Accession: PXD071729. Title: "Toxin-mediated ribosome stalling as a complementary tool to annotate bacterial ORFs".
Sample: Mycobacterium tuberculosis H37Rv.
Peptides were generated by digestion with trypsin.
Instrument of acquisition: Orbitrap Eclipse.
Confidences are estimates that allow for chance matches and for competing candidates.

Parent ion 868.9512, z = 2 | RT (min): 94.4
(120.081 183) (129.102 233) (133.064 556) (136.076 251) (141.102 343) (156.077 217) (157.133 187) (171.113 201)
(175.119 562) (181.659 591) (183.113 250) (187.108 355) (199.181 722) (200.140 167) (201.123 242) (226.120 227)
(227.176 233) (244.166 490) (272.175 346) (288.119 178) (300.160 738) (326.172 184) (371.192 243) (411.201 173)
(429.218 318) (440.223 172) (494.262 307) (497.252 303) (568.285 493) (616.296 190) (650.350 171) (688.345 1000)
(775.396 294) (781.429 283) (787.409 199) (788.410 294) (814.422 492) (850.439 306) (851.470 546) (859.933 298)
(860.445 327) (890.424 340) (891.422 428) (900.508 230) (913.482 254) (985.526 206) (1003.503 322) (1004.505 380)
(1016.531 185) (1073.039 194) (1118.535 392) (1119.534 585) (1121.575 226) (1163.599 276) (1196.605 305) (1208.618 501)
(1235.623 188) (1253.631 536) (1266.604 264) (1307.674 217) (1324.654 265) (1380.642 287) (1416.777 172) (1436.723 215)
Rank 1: LGEIAGPDAVFVAGVGQH
Conf.: high, 99%
Modified residues: none; Molecular formula: C78H121N21O24; Explained intensity: 26%; Bonds covered: 11 of 17; Protein match: Acetolactate synthase large subunit IlvB1 (ilvB1, P9WG41); Order not shown by the fragments: L1-G2, P7-A9, F11-V12, V15-Q17
Fragment assignments: 120.081 = immonium F | 156.077 = y1 | 171.113 = b2 | 226.120 = AGP internal | 300.160 = b3 | 371.192 = GEIA internal | 440.223 = y4 | 497.252 = y5 | 568.285 = y6 | 775.396 = y16-NH3^2 | 814.422 = y8 | 860.445 = parent-NH3^2 | 913.482 = y9 | 1196.605 = y12 | 1235.623 = y13-H2O | 1253.631 = y13 | 1324.654 = y14